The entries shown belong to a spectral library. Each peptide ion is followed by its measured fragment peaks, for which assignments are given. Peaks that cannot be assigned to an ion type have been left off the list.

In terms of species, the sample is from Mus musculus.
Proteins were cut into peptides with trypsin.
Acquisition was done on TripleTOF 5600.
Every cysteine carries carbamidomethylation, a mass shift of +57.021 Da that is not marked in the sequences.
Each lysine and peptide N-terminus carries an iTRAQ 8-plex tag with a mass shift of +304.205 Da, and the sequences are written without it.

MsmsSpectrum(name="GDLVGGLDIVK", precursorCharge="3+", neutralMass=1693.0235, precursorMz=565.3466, mz=np.array([305.210,343.160,362.234,451.319,477.266,550.392,562.344,590.343,689.405,746.445,803.445,1031.560]), intensity=np.array([28.8,9.8,9.4,100.0,23.3,18.2,10.8,60.4,14.4,9.4,13.2,10.7]), assignment=["cleaved tag","int(GGLD)","b1","y1","b2","y2","a3","b3","b4","b5","b6","b8"])
Conf.: 99%